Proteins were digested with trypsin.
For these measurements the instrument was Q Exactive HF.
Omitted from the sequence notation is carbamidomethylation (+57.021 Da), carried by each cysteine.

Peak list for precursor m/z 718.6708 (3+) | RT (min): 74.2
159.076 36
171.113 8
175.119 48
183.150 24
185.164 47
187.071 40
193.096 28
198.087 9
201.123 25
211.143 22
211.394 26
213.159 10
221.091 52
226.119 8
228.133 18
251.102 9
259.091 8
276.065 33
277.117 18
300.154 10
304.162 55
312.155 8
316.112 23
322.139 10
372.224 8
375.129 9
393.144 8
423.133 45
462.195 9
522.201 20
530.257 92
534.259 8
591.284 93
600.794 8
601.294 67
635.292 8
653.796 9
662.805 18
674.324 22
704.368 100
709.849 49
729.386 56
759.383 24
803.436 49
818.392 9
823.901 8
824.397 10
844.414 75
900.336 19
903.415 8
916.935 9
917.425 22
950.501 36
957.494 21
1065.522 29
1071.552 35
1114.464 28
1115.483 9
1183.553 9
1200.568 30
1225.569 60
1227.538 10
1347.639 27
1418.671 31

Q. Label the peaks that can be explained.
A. y1 (175.119), y2 (304.162), y4 (530.257), y5 (601.294), y6 (729.386), y7 (844.414), y8 (957.494), y9 (1071.552), y10 (1200.568), y10++ (600.794), y11 (1347.639), y11++ (674.324), y12 (1418.671), y12++ (709.849), y13++ (759.383), y14++ (823.901), y16++ (916.935), b2 (221.091), b3 (322.139), y10-NH3 (1183.553), a2 (193.096), internal GT (159.076), internal VA (171.113), internal GE (187.071), internal NI (228.133), internal EE (259.091), internal FE (277.117), internal EVA (300.154), internal GEE (316.112), internal AFEN (462.195), y14++ 13C (824.397)

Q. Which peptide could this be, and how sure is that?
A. YGTGEEVAFENIDKAPEER
Match probability: 99%
Also possible: none close

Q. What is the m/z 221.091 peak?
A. The peak at m/z 221.091 is the ion b2, which here means the first 2 residues (YG), charge 1+.

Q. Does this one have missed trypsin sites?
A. After K14; 1 in total.

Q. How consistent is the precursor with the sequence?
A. A theoretical m/z of 718.6710 puts the error at -0.3 ppm.